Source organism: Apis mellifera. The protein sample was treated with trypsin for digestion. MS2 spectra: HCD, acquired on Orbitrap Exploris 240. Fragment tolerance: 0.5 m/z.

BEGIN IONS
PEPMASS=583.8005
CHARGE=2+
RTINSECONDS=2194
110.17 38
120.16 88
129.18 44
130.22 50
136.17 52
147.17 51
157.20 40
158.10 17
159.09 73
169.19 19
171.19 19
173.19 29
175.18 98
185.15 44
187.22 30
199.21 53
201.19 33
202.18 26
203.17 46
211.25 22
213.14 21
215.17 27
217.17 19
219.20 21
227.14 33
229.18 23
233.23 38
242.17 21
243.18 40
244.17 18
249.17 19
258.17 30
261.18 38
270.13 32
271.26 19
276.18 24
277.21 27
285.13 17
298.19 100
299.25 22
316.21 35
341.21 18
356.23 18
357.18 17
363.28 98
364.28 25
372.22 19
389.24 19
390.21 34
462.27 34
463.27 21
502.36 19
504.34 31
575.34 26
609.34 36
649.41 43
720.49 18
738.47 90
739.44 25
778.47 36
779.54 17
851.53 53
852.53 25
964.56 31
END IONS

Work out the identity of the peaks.
147.17 = y1, 276.18 = y2, 363.28 = y3, 462.27 = y4, 609.34 = y5, 738.47 = y6, 851.53 = y7, 964.56 = y8, 203.17 = b2, 316.21 = b3, 129.18 = y1-H2O, 258.17 = y2-H2O, 185.15 = b2-H2O, 298.19 = b3-H2O, 175.18 = a2, 120.16 = immonium F, 364.28 = y3 13C, 739.44 = y6 13C, 852.53 = y7 13C

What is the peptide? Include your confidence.
DSLIEFVSEK, 99%

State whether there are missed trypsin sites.
None present.

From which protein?
Thioredoxin-related transmembrane protein 1 (LOC414042, A0A7M7KZW4), residues 125 to 134.